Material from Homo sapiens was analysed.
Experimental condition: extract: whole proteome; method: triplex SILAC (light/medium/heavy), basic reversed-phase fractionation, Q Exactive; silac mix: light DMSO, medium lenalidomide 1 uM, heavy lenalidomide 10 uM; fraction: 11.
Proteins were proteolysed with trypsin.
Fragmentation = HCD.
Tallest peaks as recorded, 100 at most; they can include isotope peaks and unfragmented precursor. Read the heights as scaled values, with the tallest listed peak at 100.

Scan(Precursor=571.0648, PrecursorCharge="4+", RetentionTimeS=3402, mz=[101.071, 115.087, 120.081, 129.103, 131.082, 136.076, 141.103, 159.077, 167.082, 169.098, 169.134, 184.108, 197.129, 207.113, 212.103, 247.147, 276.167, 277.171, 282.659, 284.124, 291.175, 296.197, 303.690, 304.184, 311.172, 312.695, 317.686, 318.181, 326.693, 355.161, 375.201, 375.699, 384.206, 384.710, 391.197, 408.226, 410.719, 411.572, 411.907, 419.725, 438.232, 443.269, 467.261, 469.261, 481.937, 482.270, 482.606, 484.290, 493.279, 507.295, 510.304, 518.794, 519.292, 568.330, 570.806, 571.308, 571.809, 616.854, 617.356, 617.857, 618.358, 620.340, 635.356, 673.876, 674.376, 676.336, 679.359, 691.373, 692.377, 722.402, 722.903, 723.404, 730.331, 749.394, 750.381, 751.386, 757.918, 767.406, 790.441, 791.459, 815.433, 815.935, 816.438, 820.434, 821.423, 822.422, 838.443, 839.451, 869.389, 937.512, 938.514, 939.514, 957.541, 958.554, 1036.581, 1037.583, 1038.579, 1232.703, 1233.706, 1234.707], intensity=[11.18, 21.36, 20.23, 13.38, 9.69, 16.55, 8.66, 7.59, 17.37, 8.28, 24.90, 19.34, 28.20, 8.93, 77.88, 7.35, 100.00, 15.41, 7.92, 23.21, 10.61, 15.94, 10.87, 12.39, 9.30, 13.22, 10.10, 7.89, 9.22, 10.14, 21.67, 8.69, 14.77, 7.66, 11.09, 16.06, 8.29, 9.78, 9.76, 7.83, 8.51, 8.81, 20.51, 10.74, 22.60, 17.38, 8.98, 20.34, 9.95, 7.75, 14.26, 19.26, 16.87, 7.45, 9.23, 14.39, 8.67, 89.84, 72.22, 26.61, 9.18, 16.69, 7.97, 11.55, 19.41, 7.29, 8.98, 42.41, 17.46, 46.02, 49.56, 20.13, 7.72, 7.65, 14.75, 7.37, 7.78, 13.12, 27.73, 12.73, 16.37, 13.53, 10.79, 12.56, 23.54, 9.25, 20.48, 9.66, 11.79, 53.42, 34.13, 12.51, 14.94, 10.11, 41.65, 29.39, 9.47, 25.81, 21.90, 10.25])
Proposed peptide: QKLNPADAPNPVVFVATKDTR
Assignment confidence: 99%
Other contenders: n/a
Mods: none
Chemical formula: C101H165N29O31
Calculated mass: 2280.2226 Da
Explained intensity: 84%
Taxon: Homo sapiens
Residues the ladder does not order: Q1-N4, T17-K18, T20-R21
Interpreted peaks: a1 (101.071) | F immonium (120.081) | PA-CO internal (141.103) | PA internal (169.098) | PV-CO internal (169.134) | NP-CO internal (184.108) | PV internal (197.129) | NP internal (212.103) | y2 (276.167) | y2 isotope (277.171) | b5-NH3(2+) (282.659) | PAD internal (284.124) | b5(2+) (291.175) | PVV internal (296.197) | NPV internal (311.172) | b6-H2O(2+) (317.686) | b6-NH3(2+) (318.181) | b6(2+) (326.693) | PADA internal (355.161) | b7-H2O(2+) (375.201) | b7-H2O(2+) isotope (375.699) | b7(2+) (384.206) | b7(2+) isotope (384.710) | y3 (391.197) | PNPV internal (408.226) | b8-H2O(2+) (410.719) | y11(3+) (411.572) | y11(3+) isotope (411.907) | b8(2+) (419.725) | PVVF internal (443.269) | b4-NH3 (467.261) | y8(2+) (469.261) | y13(3+) (481.937) | y13(3+) isotope (482.270) | y13(3+) 2nd isotope (482.606) | b4 (484.290) | PNPVV internal (507.295) | y9(2+) (518.794) | y9(2+) isotope (519.292) | y10(2+) (568.330) | y11(2+) (616.854) | y11(2+) isotope (617.356) | y11(2+) 2nd isotope (617.857) | y11(2+) 3rd isotope (618.358) | y5 (620.340) | b6-NH3 (635.356) | y12(2+) (673.876) | y6 (691.373) | y6 isotope (692.377) | y13(2+) (722.402) | y13(2+) isotope (722.903) | y13(2+) 2nd isotope (723.404) | b7-H2O (749.394) | b7-NH3 (750.381) | b7-NH3 isotope (751.386) | y14(2+) (757.918) | b7 (767.406) | y7 (790.441) | y15(2+) (815.433) | y15(2+) isotope (815.935) | y15(2+) 2nd isotope (816.438) | b8-H2O (820.434) | b8-NH3 (821.423) | b8-NH3 isotope (822.422) | b8 (838.443) | b8 isotope (839.451) | y8 (937.512) | y8 isotope (938.514) | y8 2nd isotope (939.514) | y9 (1036.581) | y9 isotope (1037.583) | y9 2nd isotope (1038.579) | y11 (1232.703) | y11 isotope (1233.706) | y11 2nd isotope (1234.707)